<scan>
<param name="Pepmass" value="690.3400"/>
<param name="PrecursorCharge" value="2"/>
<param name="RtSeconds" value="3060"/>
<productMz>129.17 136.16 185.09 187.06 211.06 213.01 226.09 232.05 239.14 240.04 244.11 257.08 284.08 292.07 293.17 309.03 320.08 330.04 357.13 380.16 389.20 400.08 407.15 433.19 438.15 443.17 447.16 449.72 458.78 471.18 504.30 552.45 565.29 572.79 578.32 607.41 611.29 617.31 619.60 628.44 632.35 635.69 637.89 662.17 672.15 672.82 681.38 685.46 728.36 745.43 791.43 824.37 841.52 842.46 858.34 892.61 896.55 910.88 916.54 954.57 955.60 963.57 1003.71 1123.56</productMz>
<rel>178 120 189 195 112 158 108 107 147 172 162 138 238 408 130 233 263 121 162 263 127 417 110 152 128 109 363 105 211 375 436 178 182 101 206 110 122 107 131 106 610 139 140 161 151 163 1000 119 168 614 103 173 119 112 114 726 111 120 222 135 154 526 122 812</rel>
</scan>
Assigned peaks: 185.09 -> y1; 239.14 -> b2-18; 240.04 -> b2-17; 257.08 -> b2; 357.13 -> y3; 389.20 -> a3; 400.08 -> b3-17; 447.16 -> y7^2; 471.18 -> b4-17; 504.30 -> y4; 617.31 -> b5-18 or y10-18^2; 632.35 -> y5; 681.38 -> precursor-18^2; 728.36 -> y6-17; 745.43 -> y6; 858.34 -> b7-18; 892.61 -> y7; 963.57 -> y8; 1123.56 -> y9
Interpretation: QQC[+57.0215]AFIQFATR[+10.0083]
Confidence: almost certain
Modifications: carbamidomethylation on C3 and a heavy SILAC label on R11 | Precursor error: -2.7 ppm | Source protein: Pre-mRNA-splicing factor RBM22 (RBM22, Q9NW64) | Location: 267-277 | Species: Homo sapiens | Stretches of unproven order: A9-T10

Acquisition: The biological source of the sample is Homo sapiens. Sample details: strain: HEK293 Flp-In T-REx; material: whole cell lysate; medium: SILAC DMEM high glucose with 10% dialyzed FBS; time: 72 h after siRNA transfection; silac mix: TRABD siRNA versus non-targeting siRNA. The protein sample was treated with trypsin for digestion. Note that the data were acquired on Orbitrap Ascend with HCD fragmentation. The fragment scans are low resolution (about ±0.5 m/z).